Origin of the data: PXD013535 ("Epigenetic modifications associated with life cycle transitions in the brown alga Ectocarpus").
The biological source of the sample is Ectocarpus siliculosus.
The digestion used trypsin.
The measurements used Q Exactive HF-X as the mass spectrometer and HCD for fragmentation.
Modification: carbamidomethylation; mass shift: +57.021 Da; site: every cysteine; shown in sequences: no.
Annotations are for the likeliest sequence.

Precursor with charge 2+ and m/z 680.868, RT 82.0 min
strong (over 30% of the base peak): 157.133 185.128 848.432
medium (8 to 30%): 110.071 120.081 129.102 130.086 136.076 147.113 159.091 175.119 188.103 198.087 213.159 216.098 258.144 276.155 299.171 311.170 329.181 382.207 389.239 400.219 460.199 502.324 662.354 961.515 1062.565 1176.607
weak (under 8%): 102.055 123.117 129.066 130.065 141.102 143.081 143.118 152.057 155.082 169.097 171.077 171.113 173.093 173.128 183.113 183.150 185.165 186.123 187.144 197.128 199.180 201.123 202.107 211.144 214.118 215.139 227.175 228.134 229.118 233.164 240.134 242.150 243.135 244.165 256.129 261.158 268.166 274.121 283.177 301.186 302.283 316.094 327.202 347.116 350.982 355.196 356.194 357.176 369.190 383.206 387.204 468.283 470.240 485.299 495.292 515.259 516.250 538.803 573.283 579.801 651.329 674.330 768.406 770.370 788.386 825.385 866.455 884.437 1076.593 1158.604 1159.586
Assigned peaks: immonium E (102.055) | y1-H2O (129.102) | y1-NH3 (130.086) | y1 (147.113) | a2 (157.133) | immonium W (159.091) | b2 (185.128) | int TL-CO (187.144) | int NT-CO (188.103) | int TL-H2O (197.128) | int NT-H2O (198.087) | int IL-CO (199.180) | int TL (215.139) | int NT (216.098) | int IL (227.175) | int IN (228.134) | int LE (243.135) | y2-H2O (258.144) | int CI (274.121) | y2 (276.155) | b3 (299.171) | int INT-H2O (311.170) | int INT (329.181) | int WC (347.116) | b4-H2O (382.207) | int CIL (387.204) | y3 (389.239) | b4 (400.219) | int LWC (460.199) | y4-NH3 (485.299) | b5-H2O (495.292) | y4 (502.324) | int NTLW (515.259) | int CILE (516.250) | int LWCI (573.283) | y9-H2O 2+ (579.801) | y5 (662.354) | y6 (848.432) | y7 (961.515) | y8 (1062.565) | y9-H2O (1158.604) | y9-NH3 (1159.586) | y9 (1176.607)
Likeliest peptide: AINTLWCILEK, near certain, 99%
Monoisotopic mass: 1359.7221 Da
Cleavages seen: 9 of 10
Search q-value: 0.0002
Precursor neutral mass: 1359.721 Da
Order not fixed by the main ion series: A1-I2